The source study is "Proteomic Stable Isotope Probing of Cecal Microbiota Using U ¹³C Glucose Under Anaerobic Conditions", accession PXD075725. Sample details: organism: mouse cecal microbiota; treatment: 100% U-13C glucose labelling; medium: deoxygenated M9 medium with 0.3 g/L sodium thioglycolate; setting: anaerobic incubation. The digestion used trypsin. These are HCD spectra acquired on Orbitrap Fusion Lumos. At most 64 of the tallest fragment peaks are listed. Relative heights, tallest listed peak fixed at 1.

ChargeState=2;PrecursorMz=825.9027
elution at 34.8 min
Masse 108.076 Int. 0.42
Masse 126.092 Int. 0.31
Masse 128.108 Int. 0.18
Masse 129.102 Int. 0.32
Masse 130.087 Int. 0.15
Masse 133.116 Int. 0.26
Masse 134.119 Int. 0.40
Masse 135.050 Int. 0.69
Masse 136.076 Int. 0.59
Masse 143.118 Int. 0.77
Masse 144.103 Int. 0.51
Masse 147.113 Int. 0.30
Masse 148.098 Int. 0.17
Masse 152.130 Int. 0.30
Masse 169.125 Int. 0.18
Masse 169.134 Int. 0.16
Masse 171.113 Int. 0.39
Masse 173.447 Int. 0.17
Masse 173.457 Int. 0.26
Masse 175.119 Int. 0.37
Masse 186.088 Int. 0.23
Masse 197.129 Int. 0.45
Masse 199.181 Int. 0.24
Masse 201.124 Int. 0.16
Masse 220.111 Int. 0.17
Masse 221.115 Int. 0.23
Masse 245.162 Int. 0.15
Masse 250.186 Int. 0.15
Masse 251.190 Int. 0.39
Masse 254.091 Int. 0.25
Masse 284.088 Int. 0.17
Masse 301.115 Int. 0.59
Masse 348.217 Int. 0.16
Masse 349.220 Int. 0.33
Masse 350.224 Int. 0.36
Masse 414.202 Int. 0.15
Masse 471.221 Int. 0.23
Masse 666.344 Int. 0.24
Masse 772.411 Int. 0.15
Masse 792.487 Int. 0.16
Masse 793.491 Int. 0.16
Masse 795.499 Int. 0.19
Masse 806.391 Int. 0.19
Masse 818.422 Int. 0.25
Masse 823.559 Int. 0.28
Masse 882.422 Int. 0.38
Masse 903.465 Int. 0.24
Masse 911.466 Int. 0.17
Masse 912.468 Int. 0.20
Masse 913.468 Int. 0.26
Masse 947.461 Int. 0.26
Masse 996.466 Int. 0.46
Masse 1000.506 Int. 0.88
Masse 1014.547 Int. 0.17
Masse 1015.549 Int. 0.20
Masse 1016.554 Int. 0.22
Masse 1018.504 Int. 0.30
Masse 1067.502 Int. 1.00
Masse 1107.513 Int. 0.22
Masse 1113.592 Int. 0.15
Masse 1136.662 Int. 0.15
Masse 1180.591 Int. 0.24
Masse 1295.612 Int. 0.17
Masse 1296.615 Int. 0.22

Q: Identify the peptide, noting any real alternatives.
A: AVGQDIANTDYDQIK
Conf.: 99%

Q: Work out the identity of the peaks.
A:
- y_1-H2O, 129.10
- y_1-NH3, 130.09
- immonium Y, 136.08
- a_2, 143.12
- y_1, 147.11
- b_2, 171.11
- GQD internal, 301.12
- GQDI internal, 414.20
- b_5, 471.22
- y_5, 666.34
- y_7, 882.42
- y_8, 996.47
- y_9, 1067.50
- y_10, 1180.59
- y_11, 1295.61
- y_11 isotope, 1296.62

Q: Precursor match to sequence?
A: The theoretical m/z is 825.9021, which gives an error of +0.7 ppm.

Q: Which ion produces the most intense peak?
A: At m/z 1067.502: y_9, corresponding to the last 9 residues (ANTDYDQIK), charge 1+.

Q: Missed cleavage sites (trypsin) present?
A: No missed cleavages.

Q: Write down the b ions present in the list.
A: b2 and b5.